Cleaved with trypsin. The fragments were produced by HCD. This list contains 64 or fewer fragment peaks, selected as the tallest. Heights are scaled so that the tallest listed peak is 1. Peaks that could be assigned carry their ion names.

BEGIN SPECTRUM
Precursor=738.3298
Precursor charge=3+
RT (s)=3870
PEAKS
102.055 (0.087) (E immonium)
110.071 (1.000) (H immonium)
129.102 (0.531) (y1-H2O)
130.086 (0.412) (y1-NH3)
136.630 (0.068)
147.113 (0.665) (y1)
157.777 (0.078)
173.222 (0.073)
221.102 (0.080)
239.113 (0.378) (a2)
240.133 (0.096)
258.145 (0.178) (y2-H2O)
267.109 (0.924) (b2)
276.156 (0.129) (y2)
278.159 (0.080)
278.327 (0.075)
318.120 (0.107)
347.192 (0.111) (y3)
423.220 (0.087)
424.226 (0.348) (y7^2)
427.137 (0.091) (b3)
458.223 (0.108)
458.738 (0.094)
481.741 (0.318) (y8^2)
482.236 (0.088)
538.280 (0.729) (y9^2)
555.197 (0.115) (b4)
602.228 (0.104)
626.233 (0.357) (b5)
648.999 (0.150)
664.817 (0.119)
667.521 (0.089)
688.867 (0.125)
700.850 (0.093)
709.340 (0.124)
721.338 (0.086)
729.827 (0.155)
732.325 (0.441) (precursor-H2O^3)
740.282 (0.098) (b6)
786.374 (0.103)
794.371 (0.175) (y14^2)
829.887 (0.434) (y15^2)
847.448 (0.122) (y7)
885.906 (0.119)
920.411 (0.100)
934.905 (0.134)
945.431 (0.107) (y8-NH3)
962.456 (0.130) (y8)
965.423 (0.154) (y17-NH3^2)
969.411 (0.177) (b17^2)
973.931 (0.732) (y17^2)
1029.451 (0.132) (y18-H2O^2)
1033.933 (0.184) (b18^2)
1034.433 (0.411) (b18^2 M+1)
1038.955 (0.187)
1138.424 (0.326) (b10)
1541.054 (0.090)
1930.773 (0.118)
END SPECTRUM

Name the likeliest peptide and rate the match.
#1 HEC[Carbamidomethyl]QANGPEDLN[Deamidated]RAC[Carbamidomethyl]IAEK (99%)

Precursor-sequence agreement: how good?
Theoretical m/z 738.3285; mass error +1.7 ppm.

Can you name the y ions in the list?
y1, y2, y3, y7, y8, y9, y14, y15 and y17.

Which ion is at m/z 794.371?
m/z 794.371 is due to y14^2, that is, the last 14 residues (NGPEDLNRACIAEK), charge 2+.

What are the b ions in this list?
b2, b3, b4, b5, b6, b10, b17 and b18.